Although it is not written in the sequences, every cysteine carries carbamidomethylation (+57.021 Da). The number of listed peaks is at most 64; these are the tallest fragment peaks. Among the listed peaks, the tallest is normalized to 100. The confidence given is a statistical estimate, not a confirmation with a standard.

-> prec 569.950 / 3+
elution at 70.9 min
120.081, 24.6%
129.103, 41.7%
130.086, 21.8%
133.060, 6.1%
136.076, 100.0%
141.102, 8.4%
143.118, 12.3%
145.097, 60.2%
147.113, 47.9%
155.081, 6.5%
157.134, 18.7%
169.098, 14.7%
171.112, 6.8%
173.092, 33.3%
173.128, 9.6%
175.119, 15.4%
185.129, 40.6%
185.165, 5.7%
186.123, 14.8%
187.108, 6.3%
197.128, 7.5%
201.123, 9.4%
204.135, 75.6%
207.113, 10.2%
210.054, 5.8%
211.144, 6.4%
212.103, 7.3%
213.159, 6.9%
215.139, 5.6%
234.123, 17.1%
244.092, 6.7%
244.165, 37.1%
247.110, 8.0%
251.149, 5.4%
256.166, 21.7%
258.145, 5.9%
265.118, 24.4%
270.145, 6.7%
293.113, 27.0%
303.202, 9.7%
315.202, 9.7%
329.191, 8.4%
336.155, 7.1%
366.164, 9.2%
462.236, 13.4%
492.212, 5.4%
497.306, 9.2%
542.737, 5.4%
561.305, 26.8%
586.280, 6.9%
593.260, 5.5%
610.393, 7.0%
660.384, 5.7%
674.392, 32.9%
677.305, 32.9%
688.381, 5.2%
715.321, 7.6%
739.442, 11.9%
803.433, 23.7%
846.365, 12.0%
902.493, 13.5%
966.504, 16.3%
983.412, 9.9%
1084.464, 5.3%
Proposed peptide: LAAVPATTHMEHLCR(+0.98) (possible)
Fragment matches: y4 586.280; y5 715.321; y6 846.365; y7 983.412; y7^2 492.212; y8 1084.464; y8^2 542.737; y9^2 593.260; y11^2 677.305; b2 185.129; b3 256.166; a2 157.134

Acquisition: The study's record names Caenorhabditis elegans and Homo sapiens. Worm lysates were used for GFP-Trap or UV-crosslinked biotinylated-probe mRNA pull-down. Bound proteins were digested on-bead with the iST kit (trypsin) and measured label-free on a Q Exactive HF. Proteolytic enzyme: trypsin. The measurements used Q Exactive HF as the mass spectrometer and HCD for fragmentation.